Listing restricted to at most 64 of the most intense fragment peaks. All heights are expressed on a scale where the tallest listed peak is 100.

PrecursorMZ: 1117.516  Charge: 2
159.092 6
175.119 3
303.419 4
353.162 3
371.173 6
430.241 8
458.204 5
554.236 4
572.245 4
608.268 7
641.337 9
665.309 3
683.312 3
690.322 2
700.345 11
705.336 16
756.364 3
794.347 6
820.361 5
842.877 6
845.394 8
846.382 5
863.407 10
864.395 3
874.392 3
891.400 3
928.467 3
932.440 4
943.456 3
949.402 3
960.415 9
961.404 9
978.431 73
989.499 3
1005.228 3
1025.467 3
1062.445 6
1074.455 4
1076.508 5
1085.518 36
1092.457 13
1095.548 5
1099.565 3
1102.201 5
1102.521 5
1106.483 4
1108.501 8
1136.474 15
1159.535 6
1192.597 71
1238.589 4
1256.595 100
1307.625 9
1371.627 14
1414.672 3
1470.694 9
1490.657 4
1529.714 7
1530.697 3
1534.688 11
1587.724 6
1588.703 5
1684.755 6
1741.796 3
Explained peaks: {"175.12": "y1", "430.24": "y4", "705.34": "y7", "820.36": "y8", "949.40": "y9", "1159.54": "y11", "1256.60": "y12", "1371.63": "y13", "1534.69": "y14", "932.44": "y17 2+", "1025.47": "y18 2+", "371.17": "b3", "458.20": "b4", "572.25": "b5", "700.35": "b6", "863.41": "b7", "978.43": "b8", "1414.67": "b12", "1529.71": "b13", "641.34": "y7-CH4SO", "756.36": "y8-CH4SO", "1095.55": "y11-CH4SO", "1192.60": "y12-CH4SO", "1238.59": "y12-H2O", "1307.63": "y13-CH4SO", "1470.69": "y14-CH4SO", "353.16": "b3-H2O", "554.24": "b5-H2O", "683.31": "b6-NH3", "845.39": "b7-H2O", "846.38": "b7-NH3", "960.42": "b8-H2O", "961.40": "b8-NH3", "1085.52": "precursor-CH4SO 2+", "1108.50": "precursor-H2O 2+", "159.09": "imm. W"}
Best candidate: SPWSNKYDPPLEDGAM[Oxidation]PSAR, probability 99%
Molecular formula: C97H144N26O33S
Monoisotopic mass: 2233.0110 Da
Intensity explained: 79%
Source protein: F-actin-capping protein subunit beta (CAPZB, P47756)
Protein's organism: Homo sapiens

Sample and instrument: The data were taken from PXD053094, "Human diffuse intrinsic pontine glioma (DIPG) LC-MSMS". The sample was taken from Homo sapiens. Experimental condition: material: anti-Flag immunoprecipitate from whole-cell lysate; extract: Flag affinity pull-down, SDS-PAGE gel bands. Enzyme used for proteolysis: trypsin. Note that the data were acquired on Q Exactive HF with HCD fragmentation.